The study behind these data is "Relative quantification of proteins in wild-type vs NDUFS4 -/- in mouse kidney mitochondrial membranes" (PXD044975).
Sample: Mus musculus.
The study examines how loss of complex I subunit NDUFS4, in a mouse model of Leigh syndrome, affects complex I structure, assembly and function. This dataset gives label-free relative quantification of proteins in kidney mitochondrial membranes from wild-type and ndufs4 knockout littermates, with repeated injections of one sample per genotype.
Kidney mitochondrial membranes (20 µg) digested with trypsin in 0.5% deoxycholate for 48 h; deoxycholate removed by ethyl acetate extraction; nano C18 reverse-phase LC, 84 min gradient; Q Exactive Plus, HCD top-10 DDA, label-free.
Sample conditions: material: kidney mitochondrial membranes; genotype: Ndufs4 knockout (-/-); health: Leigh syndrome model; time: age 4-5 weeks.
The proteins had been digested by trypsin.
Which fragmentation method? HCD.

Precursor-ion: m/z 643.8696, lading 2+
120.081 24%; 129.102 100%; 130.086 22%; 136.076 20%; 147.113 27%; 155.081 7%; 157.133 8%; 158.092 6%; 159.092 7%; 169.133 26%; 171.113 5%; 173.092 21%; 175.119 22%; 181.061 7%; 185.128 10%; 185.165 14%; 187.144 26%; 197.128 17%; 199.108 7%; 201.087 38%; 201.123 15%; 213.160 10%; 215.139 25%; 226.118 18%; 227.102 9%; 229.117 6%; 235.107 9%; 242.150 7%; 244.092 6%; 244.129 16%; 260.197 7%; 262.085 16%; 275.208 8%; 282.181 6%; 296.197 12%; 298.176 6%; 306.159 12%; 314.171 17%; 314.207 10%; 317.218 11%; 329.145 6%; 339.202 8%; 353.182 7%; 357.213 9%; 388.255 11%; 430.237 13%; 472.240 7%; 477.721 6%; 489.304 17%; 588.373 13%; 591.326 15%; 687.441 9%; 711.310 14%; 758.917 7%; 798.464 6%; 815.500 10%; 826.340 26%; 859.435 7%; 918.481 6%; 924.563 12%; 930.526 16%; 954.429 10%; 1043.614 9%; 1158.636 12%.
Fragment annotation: 129.10 = y1-18, 130.09 = y1-17, 147.11 = y1, 226.12 = b2-18, 227.10 = b2-17, 242.15 = int AGL, 244.13 = b2, 260.20 = y2, 317.22 = y3, 339.20 = b3-18, 357.21 = b3, 388.26 = y4, 472.24 = b4, 489.30 = y5, 588.37 = y6, 687.44 = y7, 798.46 = y8-17, 815.50 = y8, 930.53 = y9, 1043.61 = y10, 1158.64 = y11
Peptide matches:
1) KDIDQVVTAGLK, probability 99%
Molecular formula: C56H99N15O19
Theoretical neutral mass: 1285.7242 Da
Matched intensity: 38%
Bonds covered: 11 of 11
Organism: Mus musculus
Peptide ends: one end was not made by the enzyme
Order taken from the database: none